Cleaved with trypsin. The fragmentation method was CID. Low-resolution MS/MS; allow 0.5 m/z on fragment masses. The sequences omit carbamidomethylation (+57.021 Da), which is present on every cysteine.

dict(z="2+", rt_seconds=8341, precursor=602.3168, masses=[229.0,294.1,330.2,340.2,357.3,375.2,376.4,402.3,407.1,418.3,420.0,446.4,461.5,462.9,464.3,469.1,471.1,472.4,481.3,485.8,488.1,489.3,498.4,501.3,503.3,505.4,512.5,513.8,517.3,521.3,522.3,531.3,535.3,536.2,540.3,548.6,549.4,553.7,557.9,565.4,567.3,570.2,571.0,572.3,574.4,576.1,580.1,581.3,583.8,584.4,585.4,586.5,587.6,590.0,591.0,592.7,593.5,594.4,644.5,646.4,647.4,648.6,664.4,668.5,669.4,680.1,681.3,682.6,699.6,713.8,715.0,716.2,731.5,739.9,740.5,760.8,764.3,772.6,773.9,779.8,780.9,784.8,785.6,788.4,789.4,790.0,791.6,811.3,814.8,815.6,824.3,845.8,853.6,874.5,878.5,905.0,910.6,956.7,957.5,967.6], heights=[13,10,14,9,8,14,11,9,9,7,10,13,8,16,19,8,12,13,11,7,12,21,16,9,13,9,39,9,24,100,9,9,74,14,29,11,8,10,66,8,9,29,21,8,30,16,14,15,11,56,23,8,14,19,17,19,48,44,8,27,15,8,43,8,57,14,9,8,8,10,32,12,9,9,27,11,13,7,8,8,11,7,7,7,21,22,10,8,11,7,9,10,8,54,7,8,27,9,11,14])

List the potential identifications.
1) DITPIEAGIGFA: 0.99

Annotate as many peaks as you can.
m/z 294.1: y3 +GFA
m/z 464.3: y5 +GI
m/z 535.3: y6 +A
m/z 664.4: y7 +E
m/z 874.5: y9 +PI
m/z 330.2: b3 +DIT
m/z 540.3: b5 +PI
m/z 669.4: b6 +E
m/z 740.5: b7 +A
m/z 910.6: b9 +GI
m/z 967.6: b10 +G
m/z 646.4: y7-H2O
m/z 957.5: y10-H2O
m/z 593.5: precursor-H2O++
m/z 536.2: y6 13C
m/z 647.4: y7-H2O 13C